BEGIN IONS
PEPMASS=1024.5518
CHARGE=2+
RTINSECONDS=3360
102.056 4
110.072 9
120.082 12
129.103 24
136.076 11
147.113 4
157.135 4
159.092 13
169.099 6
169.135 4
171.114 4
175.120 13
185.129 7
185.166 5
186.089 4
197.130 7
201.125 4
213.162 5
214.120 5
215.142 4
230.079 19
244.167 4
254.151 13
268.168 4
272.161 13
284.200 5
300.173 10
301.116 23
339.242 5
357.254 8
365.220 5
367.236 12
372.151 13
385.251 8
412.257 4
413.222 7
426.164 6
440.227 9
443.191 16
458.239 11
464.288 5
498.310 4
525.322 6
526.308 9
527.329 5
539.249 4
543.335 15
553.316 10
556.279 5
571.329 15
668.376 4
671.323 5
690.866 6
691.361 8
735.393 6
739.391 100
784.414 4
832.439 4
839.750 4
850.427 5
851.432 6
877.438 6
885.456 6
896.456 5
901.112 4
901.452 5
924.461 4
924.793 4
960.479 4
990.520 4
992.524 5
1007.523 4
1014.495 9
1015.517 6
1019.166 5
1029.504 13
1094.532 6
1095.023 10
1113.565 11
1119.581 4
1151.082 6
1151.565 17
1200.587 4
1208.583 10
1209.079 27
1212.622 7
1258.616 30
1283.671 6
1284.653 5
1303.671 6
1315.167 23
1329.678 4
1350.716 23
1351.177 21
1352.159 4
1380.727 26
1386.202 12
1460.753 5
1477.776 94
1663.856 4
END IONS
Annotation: 739.391 (y13++), 1477.776 (y13), 1380.727 (y12), 571.329 (b5), 543.335 (a5), 272.161 (b3), 175.120 (y1), 159.092 (imm W), 254.151 (b3-H2O), 120.082 (imm F), 367.236 (b4-H2O), 136.076 (imm Y), 1113.565 (y9), 300.173 (int. LW), 553.316 (b5-H2O), 1014.495 (y8), 385.251 (b4), 357.254 (a4), 197.130 (int. TL-H2O), 1212.622 (y10), 885.456 (y7), 690.866 (y12++), 1283.671 (y11), 169.099 (int. PA), 1460.753 (y13-NH3), 365.220 (int. PPAV), 671.323 (y5), 464.288 (int. PPAVV), 215.142 (int. TL), 268.168 (int. PAV), 102.056 (imm E), 832.439 (y14++), 668.376 (b6), 244.167 (a3), 1663.856 (y14), 171.114 (b2)
Putative peptide: LGTLWPPAVVETLYAFDR
Certainty: 99%
Lower-ranked matches: -
Molecular formula: C98H146N22O26
Theoretical neutral mass: 2047.0779 Da
Precursor mass error: +5.5 ppm
Backbone bonds with an ion: 12 of 17
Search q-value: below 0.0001
Source protein: DNA mismatch repair protein MutL (mutL, Q72ET5)
Protein positions: 221-238
Taxon: Nitratidesulfovibrio vulgaris
Precursor neutral mass: 2047.089 Da
Residues the ladder does not order: L1-G2, T12-L13, Y14-D17

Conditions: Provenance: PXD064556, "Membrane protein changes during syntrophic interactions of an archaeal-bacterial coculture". Species listed for the study: Nitratidesulfovibrio vulgaris str. Hildenborough and Methanococcus maripaludis S2. Sample conditions: material: whole cells; medium: CCMA medium, anaerobic, 37 °C; time: stationary phase. Protease: trypsin. Instrument: Orbitrap Exploris 480; fragmentation: HCD.